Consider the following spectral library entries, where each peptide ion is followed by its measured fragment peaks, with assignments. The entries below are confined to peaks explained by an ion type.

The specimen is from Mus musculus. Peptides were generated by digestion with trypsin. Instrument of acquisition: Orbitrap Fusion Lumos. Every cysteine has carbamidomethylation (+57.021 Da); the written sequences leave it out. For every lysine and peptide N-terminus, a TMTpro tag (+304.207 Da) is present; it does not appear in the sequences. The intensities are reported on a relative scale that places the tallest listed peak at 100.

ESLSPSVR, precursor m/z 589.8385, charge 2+
158.092 (18) (y1-NH3)
175.119 (100) (y1)
257.160 (14) (y2-NH3)
274.187 (9) (y2)
305.214 (45) (tag ion)
344.192 (9) (y3-NH3)
406.261 (8) (a1)
434.256 (18) (b1)
441.245 (44) (y4-NH3)
458.271 (32) (y4)
521.288 (21) (b2)
528.277 (14) (y5-NH3)
545.303 (16) (y5)
606.378 (7) (a3)
634.372 (28) (b3)
658.388 (8) (y6)
693.410 (7) (a4)
703.394 (17) (b4-H2O)
721.404 (45) (b4)
745.419 (64) (y7)
887.477 (13) (b6-H2O)
905.488 (13) (b6)
Confidence: 99%

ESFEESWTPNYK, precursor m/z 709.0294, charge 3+
120.080 (28) (Imm-F)
136.075 (13) (Imm-Y)
159.091 (83) (Imm-W)
184.108 (6) (internal PN-CO)
212.103 (27) (internal PN)
241.082 (5) (internal EE-H2O)
259.092 (5) (internal EE)
305.214 (31) (tag ion)
375.166 (5) (internal SWT)
406.261 (6) (a1)
413.241 (11) (y4^2+)
434.256 (30) (b1)
451.319 (100) (y1)
503.278 (7) (b2-H2O)
521.288 (32) (b2)
614.382 (51) (y2)
640.361 (14) (a3)
650.345 (9) (b3-H2O)
668.356 (48) (b3)
711.398 (14) (y3-NH3)
728.425 (40) (y3)
769.402 (13) (a4)
797.398 (53) (b4)
808.451 (16) (y4-NH3)
825.477 (66) (y4)
898.446 (13) (a5)
926.440 (51) (b5)
926.523 (8) (y5)
985.477 (12) (a6)
995.461 (46) (b6-H2O)
1013.472 (45) (b6)
Confidence: 99%